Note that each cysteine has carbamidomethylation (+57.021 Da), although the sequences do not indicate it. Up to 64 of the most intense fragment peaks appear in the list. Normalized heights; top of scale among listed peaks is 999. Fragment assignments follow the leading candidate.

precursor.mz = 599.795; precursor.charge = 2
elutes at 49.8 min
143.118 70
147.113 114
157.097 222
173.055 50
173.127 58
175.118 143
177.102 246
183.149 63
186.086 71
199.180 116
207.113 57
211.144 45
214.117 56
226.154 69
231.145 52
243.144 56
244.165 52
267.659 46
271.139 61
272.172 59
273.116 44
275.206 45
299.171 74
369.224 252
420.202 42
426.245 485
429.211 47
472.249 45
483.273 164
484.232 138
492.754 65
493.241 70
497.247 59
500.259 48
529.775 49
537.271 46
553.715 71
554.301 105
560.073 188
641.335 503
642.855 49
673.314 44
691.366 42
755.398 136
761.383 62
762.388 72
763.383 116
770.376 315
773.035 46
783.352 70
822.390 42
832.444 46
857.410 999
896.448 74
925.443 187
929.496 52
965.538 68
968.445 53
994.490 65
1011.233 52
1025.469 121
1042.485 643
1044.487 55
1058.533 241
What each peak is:
y1: 175.118
y2: 272.172
y3: 369.224
y4: 426.245
y5: 554.301
y6: 641.335
y7: 770.376
y8: 857.410
y9++: 493.241
y10: 1042.485
b1: 157.097
b2: 214.117
b4: 429.211
y5-NH3: 537.271
y8-H2O++: 420.202
y9-NH3: 968.445
y9-H2O++: 484.232
y10-NH3: 1025.469
internal-GQ: 186.086
Proposed peptides: {"[Carbamyl]-LGQSESQGPPR": 0.99}
Molecular formula: C48H79N17O19
Calculated mass: 1197.5738 Da
Intensity explained: 55%
Cleavages seen: 10 of 10
From protein: 26S proteasome non-ATPase regulatory subunit 9 (PSMD9, O00233)
Position in protein: 124-134
Observed mass: 1197.575 Da
Order not shown by the fragments: none

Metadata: The analysed material came from Homo sapiens. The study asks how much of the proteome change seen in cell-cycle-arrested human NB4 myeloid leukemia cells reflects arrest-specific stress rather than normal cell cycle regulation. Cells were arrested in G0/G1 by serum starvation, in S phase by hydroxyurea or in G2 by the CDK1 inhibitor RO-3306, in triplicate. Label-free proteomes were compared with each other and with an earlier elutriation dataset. Sample conditions: strain: NB4; material: cells; medium: RPMI-1640; method: label-free nanoLC-MS/MS, Q Exactive, Top10 HCD. Peptides were generated by digestion with trypsin. Fragmentation type: HCD.